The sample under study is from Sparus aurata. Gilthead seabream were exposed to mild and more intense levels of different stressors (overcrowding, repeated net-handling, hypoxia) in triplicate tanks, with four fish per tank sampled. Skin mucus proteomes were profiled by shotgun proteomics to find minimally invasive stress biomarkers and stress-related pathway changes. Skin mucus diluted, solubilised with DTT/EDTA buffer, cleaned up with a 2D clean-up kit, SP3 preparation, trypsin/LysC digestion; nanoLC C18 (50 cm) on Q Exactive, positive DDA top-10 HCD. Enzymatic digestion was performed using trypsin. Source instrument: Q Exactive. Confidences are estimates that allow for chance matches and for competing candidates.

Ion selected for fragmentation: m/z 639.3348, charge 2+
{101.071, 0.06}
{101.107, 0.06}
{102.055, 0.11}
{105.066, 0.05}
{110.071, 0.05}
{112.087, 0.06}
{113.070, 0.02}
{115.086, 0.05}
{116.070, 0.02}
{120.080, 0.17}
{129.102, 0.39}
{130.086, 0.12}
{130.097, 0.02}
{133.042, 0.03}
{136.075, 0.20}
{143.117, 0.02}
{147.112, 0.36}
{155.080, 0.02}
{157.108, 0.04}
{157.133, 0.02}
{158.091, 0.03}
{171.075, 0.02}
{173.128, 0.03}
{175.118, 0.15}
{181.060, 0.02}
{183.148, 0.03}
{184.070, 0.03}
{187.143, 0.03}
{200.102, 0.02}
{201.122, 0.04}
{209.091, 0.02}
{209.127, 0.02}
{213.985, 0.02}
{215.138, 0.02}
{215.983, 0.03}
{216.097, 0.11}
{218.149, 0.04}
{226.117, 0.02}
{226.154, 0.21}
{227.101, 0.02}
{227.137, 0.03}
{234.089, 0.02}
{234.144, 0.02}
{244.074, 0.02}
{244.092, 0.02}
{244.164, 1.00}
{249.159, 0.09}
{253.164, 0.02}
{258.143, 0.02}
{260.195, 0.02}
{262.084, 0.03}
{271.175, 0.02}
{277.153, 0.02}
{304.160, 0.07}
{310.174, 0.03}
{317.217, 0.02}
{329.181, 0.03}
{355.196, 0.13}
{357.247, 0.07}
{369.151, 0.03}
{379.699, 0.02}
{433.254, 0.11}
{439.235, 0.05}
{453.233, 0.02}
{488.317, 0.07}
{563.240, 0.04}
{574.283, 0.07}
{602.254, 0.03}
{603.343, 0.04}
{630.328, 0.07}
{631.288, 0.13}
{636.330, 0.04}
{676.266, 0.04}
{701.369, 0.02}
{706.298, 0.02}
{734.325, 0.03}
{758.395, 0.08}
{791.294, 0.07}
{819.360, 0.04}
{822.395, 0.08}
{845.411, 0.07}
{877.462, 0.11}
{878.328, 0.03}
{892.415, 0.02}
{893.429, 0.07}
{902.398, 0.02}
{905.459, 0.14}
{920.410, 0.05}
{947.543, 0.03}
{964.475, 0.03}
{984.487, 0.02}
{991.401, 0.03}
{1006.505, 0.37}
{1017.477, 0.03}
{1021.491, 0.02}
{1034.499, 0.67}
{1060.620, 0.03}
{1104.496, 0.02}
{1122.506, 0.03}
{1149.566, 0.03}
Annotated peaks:
- y2, 244.164
- b9, 1034.499
- y1-H2O, 129.102
- a9, 1006.505
- y1, 147.112
- y2-H2O, 226.154
- imm. Y, 136.075
- imm. F, 120.080
- b8, 905.459
- y3-H2O, 355.196
- y1-NH3, 130.086
- imm. E, 102.055
- b3, 433.254
- a8, 877.462
- a2, 249.159
- b7, 758.395
- y8, 845.411
- prec-H2O^2+, 630.328
- imm. R-NH3, 112.087
- imm. K, 101.107
- b9-NH3, 1017.477
- internal PGNGFE, 602.254
- y2-NH3, 227.137
- b7^2+, 379.699
- internal EP-H2O, 209.091
- b2, 277.153
- b8^2+, 453.233
- b6, 701.369
- internal EP, 227.101
- y9-NH3, 984.487
- internal PG, 155.080
Match: YIRPGNGFEPK - almost certain
Modified residues: none | Formula: C59H88N16O16 | Calculated monoisotopic mass: 1276.6564 Da | Backbone bonds with an ion: 7 of 10 | Precursor neutral mass: 1276.655 Da | Residues whose order the peaks leave open: Y1-I2, P4-N6
Probably mixed in: RMGESDDSILR [z=2] - y1 175.118, y4 488.317, y5 603.343, b6 676.266, b7 791.294, b8 878.328, b10 1104.496, y10 1122.506